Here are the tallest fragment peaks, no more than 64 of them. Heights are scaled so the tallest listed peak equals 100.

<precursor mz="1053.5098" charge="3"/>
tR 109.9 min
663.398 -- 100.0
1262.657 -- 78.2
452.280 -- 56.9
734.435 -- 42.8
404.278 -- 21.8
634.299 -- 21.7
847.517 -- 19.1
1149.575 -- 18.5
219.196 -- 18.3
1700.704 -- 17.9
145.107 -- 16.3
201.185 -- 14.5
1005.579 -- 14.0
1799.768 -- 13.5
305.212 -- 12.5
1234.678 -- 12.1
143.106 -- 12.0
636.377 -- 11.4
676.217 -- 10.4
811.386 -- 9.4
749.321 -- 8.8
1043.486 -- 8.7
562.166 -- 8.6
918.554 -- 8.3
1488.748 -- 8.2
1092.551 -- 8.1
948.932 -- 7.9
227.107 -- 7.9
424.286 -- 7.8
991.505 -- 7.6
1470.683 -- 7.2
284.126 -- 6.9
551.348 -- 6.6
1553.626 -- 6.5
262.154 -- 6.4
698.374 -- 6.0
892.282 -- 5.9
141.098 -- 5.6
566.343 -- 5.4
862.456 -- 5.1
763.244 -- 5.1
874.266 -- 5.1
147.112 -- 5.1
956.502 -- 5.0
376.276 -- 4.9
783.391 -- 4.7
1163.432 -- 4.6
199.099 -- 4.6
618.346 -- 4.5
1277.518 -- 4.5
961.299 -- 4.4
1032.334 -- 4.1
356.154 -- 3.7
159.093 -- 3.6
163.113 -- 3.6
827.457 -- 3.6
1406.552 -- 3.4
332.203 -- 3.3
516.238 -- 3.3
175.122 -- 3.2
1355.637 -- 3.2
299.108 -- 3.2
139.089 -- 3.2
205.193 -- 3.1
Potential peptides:
* [iTRAQ8plex]-FPSPEETGLPEGC[Methylthio]ENSESALAPDK[iTRAQ8plex] (confidence 0.99)
Modified residues: an iTRAQ 8-plex tag on the N-terminus, methylthio (MMTS) blocking on C13 and an iTRAQ 8-plex tag on K24; Calculated monoisotopic mass: 3157.5045 Da; Bonds covered: 13 of 23; Order taken from the database: P2-E5, P10-E11, G12-E17, D23-K24
Matched peaks: 284.13 is internal-PEG, 305.21 is cleaved tag, 332.20 is y3++, 424.29 is a1, 452.28 is b1, 562.17 is internal-PEGC[Methylthio]E, 566.34 is y2, 618.35 is b3-H2O, 663.40 is y3, 734.44 is y4, 847.52 is y5, 862.46 is b5, 918.55 is y6, 948.93 is y15++, 991.51 is b6, 1005.58 is y7, 1092.55 is b7, 1149.58 is b8, 1262.66 is b9, 1488.75 is b11

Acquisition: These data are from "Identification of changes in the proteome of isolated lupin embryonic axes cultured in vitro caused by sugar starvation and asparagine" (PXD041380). Species listed for the study: Lupinus albus and Lupinus mutabilis. Digestion was done with trypsin. The measurements were made on Q Exactive.